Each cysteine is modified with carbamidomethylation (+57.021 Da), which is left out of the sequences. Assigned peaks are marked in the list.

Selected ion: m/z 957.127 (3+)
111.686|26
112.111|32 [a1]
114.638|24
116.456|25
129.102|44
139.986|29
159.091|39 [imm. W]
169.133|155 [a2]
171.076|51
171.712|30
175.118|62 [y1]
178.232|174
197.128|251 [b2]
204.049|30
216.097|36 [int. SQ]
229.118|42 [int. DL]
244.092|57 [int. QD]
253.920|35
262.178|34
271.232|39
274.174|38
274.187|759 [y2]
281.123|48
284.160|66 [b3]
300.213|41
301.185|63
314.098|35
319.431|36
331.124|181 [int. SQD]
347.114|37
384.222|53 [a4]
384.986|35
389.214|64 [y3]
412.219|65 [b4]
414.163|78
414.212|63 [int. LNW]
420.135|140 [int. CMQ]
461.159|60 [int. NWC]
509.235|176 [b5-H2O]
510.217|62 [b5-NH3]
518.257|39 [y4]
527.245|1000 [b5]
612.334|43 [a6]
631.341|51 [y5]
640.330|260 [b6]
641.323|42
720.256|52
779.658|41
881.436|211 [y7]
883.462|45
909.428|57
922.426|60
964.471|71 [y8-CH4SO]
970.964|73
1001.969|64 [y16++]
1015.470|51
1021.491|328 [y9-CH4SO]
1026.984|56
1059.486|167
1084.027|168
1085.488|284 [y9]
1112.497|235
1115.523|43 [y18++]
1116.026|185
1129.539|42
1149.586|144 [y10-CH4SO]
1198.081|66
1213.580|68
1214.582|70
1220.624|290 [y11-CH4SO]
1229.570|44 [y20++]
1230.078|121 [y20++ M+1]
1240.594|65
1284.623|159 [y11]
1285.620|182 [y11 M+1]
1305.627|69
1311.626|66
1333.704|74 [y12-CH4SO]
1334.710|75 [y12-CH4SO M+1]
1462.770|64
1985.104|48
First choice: [Delta:H(2)C(2)]-LGSQDLLNWCMQIAKGM[Oxidation]SYLEDVR
ID confidence: strong, 85%
PTMs: an acetaldehyde adduct on the N-terminus and oxidation on M17; Calculated mass: 2868.3609 Da; Backbone bonds with an ion: 14 of 23; Protein: Receptor tyrosine-protein kinase erbB-2 (ERBB2, P04626); Residues: 817-840; Observed mass: 2868.359 Da; Stretches of unproven order: L1-G2, L7-N8, W9-I13, A14-K15, G16-M17, S18-Y19

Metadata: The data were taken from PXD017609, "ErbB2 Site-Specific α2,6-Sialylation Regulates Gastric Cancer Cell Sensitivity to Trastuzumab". Origin (species): Homo sapiens. Conditions of this sample: material: ErbB2 immunoprecipitate, gel band. Proteolysis was carried out with trypsin. Fragmentation: HCD; instrument: Orbitrap Fusion.